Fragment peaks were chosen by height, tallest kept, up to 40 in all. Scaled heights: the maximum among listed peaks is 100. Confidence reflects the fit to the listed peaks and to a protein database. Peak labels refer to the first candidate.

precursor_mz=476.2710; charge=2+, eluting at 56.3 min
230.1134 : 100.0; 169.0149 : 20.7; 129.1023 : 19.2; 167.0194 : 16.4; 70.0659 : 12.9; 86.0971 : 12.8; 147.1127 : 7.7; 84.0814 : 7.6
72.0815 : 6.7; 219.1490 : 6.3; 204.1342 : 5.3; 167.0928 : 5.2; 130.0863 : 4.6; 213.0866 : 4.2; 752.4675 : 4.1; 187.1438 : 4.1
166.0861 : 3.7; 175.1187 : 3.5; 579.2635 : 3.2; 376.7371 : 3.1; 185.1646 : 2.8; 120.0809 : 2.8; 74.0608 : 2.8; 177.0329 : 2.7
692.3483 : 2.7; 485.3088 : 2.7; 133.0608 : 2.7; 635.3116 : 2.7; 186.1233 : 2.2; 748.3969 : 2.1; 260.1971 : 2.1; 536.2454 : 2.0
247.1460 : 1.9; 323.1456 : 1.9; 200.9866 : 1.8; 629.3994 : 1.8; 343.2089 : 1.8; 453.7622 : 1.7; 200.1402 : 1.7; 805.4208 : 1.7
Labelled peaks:
- y(1)-H2O, 129.10
- L/I immonium, 86.10
- y(1), 147.11
- K-NH3 immonium, 84.08
- a(1), 167.09
- y(1)-NH3, 130.09
- b(6), 579.26
- b(7), 692.35
- y(2), 260.20
- b(2), 323.15
- y(7), 629.40
Best candidate: [Carbamidomethyl]-HQGAGAILK (35%)
Observed mass: 950.527 Da

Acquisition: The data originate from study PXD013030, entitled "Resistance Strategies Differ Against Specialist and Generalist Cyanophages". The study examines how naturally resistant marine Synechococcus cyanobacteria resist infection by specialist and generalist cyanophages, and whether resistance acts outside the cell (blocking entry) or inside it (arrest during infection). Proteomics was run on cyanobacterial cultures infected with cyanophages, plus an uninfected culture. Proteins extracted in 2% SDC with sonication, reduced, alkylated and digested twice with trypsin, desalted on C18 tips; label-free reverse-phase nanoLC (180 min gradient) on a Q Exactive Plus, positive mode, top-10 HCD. The sample: organism: Synechococcus; treatment: cyanophage infection. Digestion was done with trypsin. The fragments were produced by HCD.